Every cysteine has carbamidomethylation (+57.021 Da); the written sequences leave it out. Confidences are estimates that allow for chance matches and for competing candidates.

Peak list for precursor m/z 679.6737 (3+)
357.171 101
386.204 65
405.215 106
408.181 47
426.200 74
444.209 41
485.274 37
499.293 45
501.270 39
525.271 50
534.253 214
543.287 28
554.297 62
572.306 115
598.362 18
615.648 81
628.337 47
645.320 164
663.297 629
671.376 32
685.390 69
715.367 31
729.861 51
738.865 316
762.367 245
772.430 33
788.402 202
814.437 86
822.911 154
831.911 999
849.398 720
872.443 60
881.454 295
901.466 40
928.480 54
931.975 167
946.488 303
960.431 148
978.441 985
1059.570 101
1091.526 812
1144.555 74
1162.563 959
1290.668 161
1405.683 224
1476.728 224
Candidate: SSTVSVADKAIESVEETER
Assignment confidence: firm
Molecular formula: C83H141N23O36
Precursor error: +4.1 ppm
Matched intensity: 87%
Backbone bonds with an ion: 15 of 18
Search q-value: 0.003
Neutral mass: 2035.999 Da
Termini: one end was not made by the enzyme
Peak annotations:
- 386.204: internal ADKA
- 405.215: y3
- 444.209: b5-H2O
- 534.253: y4
- 663.297: y5
- 729.861: y13-H2O^2
- 738.865: y13^2
- 762.367: y6
- 788.402: y14^2
- 822.911: y15-H2O^2
- 831.911: y15^2
- 849.398: y7
- 872.443: y16-H2O^2
- 881.454: y16^2
- 928.480: b10-H2O
- 931.975: y17^2
- 946.488: b10
- 960.431: y8-H2O
- 978.441: y8
- 1059.570: b11
- 1091.526: y9
- 1144.555: y10-H2O
- 1162.563: y10
- 1290.668: y11
- 1405.683: y12
- 1476.728: y13

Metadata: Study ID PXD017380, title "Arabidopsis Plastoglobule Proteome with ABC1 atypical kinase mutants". The sample originates from Arabidopsis thaliana. The sample was digested using trypsin. The instrument in this experiment was Q Exactive.